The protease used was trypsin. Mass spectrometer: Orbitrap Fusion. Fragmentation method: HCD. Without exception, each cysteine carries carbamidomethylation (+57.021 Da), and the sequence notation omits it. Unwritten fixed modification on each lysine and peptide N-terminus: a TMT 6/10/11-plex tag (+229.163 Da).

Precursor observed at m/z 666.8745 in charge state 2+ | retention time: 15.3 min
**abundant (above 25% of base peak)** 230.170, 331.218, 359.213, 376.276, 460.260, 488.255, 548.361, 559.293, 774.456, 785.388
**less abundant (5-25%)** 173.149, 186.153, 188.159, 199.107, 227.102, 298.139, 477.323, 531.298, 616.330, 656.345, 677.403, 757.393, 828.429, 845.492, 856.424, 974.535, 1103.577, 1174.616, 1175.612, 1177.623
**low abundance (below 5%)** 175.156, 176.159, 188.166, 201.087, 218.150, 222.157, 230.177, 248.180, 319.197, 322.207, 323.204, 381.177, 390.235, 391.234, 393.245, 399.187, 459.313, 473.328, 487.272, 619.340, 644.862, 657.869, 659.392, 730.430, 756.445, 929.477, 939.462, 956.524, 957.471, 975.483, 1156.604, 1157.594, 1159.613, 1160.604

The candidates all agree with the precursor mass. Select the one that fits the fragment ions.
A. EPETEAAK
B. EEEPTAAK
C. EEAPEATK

Choice C (EEAPEATK). Matched b and y ions stand at 4 for A, 6 for B and 14 for C.

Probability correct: 99%
Explained peaks: y1 = 376.276 | y2 = 477.323 | y3 = 548.361 | y4 = 677.403 | y5 = 774.456 | y6 = 845.492 | y7 = 974.535 | b1 = 359.213 | b2 = 488.255 | b3 = 559.293 | b4 = 656.345 | b5 = 785.388 | b6 = 856.424 | b7 = 957.471 | y2-H2O = 459.313 | y4-H2O = 659.392 | y5-H2O = 756.445 | y7-H2O = 956.524 | b7-H2O = 939.462 | a1 = 331.218 | a2 = 460.260 | a3 = 531.298 | a5 = 757.393 | a6 = 828.429 | a7 = 929.477 | p-H2O++ = 657.869 | internal-PE-CO = 199.107 | internal-EA = 201.087 | internal-PE = 227.102 | internal-EAP = 298.139 | internal-PEAT = 399.187 | intact tag = 230.170